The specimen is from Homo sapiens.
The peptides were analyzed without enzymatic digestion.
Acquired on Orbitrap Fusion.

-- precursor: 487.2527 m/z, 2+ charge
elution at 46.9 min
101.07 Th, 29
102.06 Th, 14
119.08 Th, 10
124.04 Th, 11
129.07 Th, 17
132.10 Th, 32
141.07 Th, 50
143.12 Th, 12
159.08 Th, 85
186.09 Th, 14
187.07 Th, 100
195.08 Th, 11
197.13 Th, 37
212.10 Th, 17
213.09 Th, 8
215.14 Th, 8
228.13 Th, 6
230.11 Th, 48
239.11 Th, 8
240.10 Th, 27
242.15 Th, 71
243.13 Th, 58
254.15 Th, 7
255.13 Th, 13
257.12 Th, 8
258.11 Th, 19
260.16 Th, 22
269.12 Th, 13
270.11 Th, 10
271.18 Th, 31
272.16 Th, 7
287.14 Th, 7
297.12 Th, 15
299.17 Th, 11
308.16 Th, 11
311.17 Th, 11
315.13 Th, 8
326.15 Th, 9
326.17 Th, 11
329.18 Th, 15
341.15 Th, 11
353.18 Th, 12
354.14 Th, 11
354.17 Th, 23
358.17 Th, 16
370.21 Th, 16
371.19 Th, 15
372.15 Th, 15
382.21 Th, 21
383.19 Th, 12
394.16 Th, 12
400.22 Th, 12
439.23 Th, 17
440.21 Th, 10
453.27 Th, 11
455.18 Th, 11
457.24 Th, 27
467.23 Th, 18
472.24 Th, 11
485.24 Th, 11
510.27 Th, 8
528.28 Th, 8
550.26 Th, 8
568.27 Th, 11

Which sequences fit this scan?
GEAGGITQQI
P(correct): 99%

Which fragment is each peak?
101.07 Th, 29 unknown
102.06 Th, 14 Imm-E
119.08 Th, 10 unknown
124.04 Th, 11 unknown
129.07 Th, 17 int(AG)
132.10 Th, 32 y1
141.07 Th, 50 unknown
143.12 Th, 12 unknown
159.08 Th, 85 a2
186.09 Th, 14 int(AGG)
187.07 Th, 100 b2
195.08 Th, 11 unknown
197.13 Th, 37 int(IT-H2O)
212.10 Th, 17 unknown
213.09 Th, 8 unknown
215.14 Th, 8 int(IT)
228.13 Th, 6 int(GGI)
230.11 Th, 48 a3
239.11 Th, 8 unknown
240.10 Th, 27 b3-H2O
242.15 Th, 71 y2-H2O
243.13 Th, 58 y2-NH3
254.15 Th, 7 int(GIT-H2O)
255.13 Th, 13 unknown
257.12 Th, 8 int(QQ)
258.11 Th, 19 b3
260.16 Th, 22 y2
269.12 Th, 13 unknown
270.11 Th, 10 unknown
271.18 Th, 31 unknown
272.16 Th, 7 int(GIT)
287.14 Th, 7 a4
297.12 Th, 15 b4-H2O
299.17 Th, 11 int(AGGI)
308.16 Th, 11 unknown
311.17 Th, 11 unknown
315.13 Th, 8 b4
326.15 Th, 9 unknown
326.17 Th, 11 unknown
329.18 Th, 15 int(GGIT)
341.15 Th, 11 unknown
353.18 Th, 12 unknown
354.14 Th, 11 b5-H2O
354.17 Th, 23 unknown
358.17 Th, 16 int(TQQ)
370.21 Th, 16 y3-H2O
371.19 Th, 15 y3-NH3
372.15 Th, 15 b5
382.21 Th, 21 unknown
383.19 Th, 12 unknown
394.16 Th, 12 unknown
400.22 Th, 12 int(GITQ)
439.23 Th, 17 unknown
440.21 Th, 10 unknown
453.27 Th, 11 unknown
455.18 Th, 11 unknown
457.24 Th, 27 a6
467.23 Th, 18 b6-H2O
472.24 Th, 11 y4-NH3
485.24 Th, 11 b6
510.27 Th, 8 unknown
528.28 Th, 8 unknown
550.26 Th, 8 unknown
568.27 Th, 11 b7-H2O

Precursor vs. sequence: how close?
The calculated value is m/z 487.2511, and the resulting error is +3.3 ppm.

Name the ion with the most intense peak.
At m/z 187.07 the ion is b2, which denotes the first 2 residues (GE), charge 1+.

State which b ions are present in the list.
b2, b3, b4, b5 and b6.

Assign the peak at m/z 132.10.
For m/z 132.10, the assignment is y1: the last residue (I), charge 1+.